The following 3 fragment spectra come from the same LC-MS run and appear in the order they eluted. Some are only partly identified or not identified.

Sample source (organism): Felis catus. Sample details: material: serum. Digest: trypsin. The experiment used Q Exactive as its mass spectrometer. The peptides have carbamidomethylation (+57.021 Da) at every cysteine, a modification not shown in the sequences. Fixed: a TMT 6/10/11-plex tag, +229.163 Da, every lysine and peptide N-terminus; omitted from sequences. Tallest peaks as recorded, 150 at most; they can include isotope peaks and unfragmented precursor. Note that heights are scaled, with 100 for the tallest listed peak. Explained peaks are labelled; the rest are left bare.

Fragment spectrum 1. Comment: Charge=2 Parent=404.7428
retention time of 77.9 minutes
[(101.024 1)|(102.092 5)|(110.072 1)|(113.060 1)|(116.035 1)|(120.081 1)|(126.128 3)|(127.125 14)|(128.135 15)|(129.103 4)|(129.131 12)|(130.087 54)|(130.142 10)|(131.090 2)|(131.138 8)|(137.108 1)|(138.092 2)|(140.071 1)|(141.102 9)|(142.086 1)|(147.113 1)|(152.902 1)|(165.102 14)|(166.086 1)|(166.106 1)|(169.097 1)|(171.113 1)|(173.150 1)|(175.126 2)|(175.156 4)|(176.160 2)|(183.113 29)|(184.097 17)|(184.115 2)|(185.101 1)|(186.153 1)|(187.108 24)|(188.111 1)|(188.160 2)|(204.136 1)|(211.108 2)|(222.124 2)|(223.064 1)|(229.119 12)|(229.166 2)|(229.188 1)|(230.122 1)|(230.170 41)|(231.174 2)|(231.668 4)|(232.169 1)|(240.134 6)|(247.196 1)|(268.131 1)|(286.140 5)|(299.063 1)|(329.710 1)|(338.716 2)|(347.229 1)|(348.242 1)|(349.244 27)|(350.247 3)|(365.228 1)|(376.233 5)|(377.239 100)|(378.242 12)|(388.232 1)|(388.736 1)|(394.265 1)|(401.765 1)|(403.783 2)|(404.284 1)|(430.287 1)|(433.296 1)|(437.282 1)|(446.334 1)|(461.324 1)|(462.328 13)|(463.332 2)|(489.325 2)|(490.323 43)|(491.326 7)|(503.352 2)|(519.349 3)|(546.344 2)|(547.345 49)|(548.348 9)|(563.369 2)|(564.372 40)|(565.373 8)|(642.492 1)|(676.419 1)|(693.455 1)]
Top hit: no peptide assigned

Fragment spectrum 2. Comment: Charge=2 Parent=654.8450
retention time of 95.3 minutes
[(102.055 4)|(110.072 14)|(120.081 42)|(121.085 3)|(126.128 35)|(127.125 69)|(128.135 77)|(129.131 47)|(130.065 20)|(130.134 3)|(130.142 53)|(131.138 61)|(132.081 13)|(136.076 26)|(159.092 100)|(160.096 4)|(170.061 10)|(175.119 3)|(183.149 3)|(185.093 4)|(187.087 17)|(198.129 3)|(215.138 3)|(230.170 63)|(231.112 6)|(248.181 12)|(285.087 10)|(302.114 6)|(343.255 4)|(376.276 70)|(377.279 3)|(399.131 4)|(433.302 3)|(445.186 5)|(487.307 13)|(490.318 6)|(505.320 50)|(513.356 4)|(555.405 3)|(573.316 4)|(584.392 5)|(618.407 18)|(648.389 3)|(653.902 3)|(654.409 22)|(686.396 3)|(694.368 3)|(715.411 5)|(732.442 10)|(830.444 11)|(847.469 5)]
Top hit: no reliable match

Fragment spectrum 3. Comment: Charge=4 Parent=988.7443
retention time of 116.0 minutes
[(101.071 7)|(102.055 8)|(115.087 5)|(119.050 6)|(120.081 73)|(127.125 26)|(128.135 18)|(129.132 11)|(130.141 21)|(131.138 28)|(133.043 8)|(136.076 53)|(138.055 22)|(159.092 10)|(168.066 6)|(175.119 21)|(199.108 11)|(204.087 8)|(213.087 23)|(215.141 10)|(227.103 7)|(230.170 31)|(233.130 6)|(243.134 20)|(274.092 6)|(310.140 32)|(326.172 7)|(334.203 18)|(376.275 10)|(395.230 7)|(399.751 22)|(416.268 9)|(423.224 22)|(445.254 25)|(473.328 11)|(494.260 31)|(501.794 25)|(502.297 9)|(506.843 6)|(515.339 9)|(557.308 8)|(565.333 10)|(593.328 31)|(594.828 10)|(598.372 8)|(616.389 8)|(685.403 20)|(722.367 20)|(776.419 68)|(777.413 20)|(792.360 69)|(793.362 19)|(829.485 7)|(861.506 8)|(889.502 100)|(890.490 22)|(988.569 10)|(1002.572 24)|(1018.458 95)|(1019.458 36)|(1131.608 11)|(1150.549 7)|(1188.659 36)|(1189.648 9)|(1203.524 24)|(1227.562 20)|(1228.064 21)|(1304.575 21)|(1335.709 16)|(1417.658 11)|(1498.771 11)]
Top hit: unknown